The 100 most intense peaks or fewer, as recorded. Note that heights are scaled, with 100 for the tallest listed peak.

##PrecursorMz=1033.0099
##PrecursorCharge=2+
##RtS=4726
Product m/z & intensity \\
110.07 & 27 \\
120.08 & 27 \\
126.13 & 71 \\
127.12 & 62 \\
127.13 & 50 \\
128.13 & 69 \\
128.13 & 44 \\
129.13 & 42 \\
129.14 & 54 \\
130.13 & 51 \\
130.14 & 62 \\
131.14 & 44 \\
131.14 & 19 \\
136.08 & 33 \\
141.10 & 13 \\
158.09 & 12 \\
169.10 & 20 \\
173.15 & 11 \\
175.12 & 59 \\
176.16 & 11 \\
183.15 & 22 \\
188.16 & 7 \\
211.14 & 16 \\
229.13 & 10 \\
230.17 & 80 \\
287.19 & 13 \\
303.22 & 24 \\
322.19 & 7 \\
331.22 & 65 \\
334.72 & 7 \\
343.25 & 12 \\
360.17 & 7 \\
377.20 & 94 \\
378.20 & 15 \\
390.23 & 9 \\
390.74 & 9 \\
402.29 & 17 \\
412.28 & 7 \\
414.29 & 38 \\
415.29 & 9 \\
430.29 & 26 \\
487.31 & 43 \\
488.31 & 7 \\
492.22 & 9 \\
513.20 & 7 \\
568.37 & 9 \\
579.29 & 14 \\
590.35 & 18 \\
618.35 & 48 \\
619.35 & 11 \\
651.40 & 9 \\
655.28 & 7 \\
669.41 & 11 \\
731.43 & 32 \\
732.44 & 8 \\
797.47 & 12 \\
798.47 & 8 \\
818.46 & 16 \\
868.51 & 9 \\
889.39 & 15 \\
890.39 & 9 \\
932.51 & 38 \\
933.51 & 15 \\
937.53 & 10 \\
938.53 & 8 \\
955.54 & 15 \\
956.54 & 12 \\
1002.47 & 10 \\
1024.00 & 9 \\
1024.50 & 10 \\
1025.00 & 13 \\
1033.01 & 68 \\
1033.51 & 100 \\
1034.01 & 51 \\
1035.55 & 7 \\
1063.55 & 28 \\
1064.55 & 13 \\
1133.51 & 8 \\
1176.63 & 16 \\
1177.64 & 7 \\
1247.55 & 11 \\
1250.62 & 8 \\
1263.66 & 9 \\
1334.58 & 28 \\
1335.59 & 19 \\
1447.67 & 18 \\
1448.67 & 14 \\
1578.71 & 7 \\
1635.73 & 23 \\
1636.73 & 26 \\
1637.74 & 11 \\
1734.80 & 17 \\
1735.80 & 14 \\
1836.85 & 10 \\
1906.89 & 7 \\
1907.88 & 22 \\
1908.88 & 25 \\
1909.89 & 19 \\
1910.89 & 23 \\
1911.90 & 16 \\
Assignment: (tmt)-TVGMLSNMISFYDMAR
Estimated probability: 99%
Modifications: a TMT 6/10/11-plex tag on the N-terminus
Calculated mass: 2064.0045 Da
Precursor mass error: +0.3 ppm
Share of listed intensity explained: 80%
Backbone bonds with an ion: 14 of 15
From protein: V-type proton ATPase catalytic subunit A (Atp6v1a, P50516)
Neutral mass: 2064.005 Da
Fragment assignments:
120.08  imm. F
126.13  reporter
127.12  reporter
127.13  reporter
128.13  reporter
128.13  reporter
129.13  reporter
129.14  reporter
130.13  reporter
130.14  reporter
131.14  reporter
131.14  reporter
136.08  imm. Y
158.09  y_1-NH3
175.12  y_1
229.13  y_2-NH3
230.17  tag ion
303.22  a_1
331.22  b_1
360.17  y_3-NH3
377.20  y_3
378.20  y_3 iso1
402.29  a_2
412.28  b_2-H2O
430.29  b_2
487.31  b_3
488.31  b_3 iso1
492.22  y_4
513.20  int SFYD
590.35  a_4
618.35  b_4
619.35  b_4 iso1
655.28  y_5
731.43  b_5
732.44  b_5 iso1
818.46  b_6
889.39  y_7
890.39  y_7 iso1
932.51  b_7
933.51  b_7 iso1
1002.47  y_8
1024.00  precursor-H2O²⁺
1024.50  precursor-H2O²⁺ iso1
1025.00  precursor-H2O²⁺ iso2
1033.01  precursor²⁺
1033.51  precursor²⁺ iso1
1034.01  precursor²⁺ iso2
1035.55  a_8
1063.55  b_8
1064.55  b_8 iso1
1133.51  y_9
1176.63  b_9
1177.64  b_9 iso1
1247.55  y_10
1263.66  b_10
1334.58  y_11
1335.59  y_11 iso1
1447.67  y_12
1448.67  y_12 iso1
1578.71  y_13
1635.73  y_14
1636.73  y_14 iso1
1637.74  y_14 iso2
1734.80  y_15
1735.80  y_15 iso1

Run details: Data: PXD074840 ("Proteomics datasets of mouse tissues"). Taxonomy: Mus musculus. The sample: strain: C57BL/6N; sex: male and female mixed in TMT set. Digestion enzyme: trypsin. Peptides were fragmented with HCD and the spectra were recorded on Orbitrap Exploris 240.